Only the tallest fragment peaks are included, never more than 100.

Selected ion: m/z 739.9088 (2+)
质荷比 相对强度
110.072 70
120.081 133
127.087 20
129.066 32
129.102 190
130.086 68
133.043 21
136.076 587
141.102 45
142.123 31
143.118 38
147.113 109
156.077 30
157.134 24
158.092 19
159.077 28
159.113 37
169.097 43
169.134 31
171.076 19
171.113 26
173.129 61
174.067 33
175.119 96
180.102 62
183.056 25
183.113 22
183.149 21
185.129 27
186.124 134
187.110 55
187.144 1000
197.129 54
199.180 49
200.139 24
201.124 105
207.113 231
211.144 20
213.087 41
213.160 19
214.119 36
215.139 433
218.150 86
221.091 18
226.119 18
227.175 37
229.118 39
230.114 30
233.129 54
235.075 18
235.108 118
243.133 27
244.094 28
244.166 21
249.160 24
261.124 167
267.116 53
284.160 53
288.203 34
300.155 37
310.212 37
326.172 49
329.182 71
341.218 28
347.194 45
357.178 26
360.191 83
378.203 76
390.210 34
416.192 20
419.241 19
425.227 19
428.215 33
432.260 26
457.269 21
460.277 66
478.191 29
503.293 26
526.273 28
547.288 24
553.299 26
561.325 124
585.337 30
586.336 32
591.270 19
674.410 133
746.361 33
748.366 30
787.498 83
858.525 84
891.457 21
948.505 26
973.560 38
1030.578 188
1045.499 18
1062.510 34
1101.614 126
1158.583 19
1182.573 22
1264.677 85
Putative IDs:
1) TIYAGN[+0.9840]AILTLEAK (confidence 0.99)
Precursor error: +0.2 ppm
Intensity explained: 65%
Backbone bonds with an ion: 12 of 13
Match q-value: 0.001
Order not fixed by the main ion series: T1-I2
Peak assignments: 129.066 internal AG; 129.102 y1-H2O; 130.086 y1-NH3; 136.076 Imm-Y; 147.113 y1; 157.134 internal AI-CO; 185.129 internal AI; 187.144 a2; 197.129 b2-H2O; 199.180 internal IL-CO; 200.139 y2-H2O; 201.124 y2-NH3; 207.113 internal YA-CO; 215.139 b2; 218.150 y2; 227.175 internal IL; 235.108 internal YA; 243.133 internal LE; 244.094 internal AGN[+0.9840]; 300.155 internal N[+0.9840]AI; 329.182 y3-H2O; 347.194 y3; 357.178 internal GN[+0.9840]AI; 360.191 b3-H2O; 378.203 b3; 457.269 internal LTLE; 460.277 y4; 561.325 y5; 674.410 y6; 787.498 y7; 858.525 y8; 973.560 y9; 1030.578 y10; 1101.614 y11; 1264.677 y12

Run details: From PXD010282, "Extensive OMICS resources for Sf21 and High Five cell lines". Species listed for the study: Spodoptera frugiperda and Trichoplusia ni. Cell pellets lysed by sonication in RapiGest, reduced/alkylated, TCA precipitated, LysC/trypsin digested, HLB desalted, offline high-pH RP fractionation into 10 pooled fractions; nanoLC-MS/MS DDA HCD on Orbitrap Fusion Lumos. Recorded for this sample: strain: Sf21; material: cells; extract: tryptic peptides, high pH reversed-phase prefractionated; method: MaxQuant Andromeda peak list, HCD FTMS. Digestion protease: trypsin. Multiply charged fragments may be listed at their singly charged m/z, since the data were charge-deconvoluted.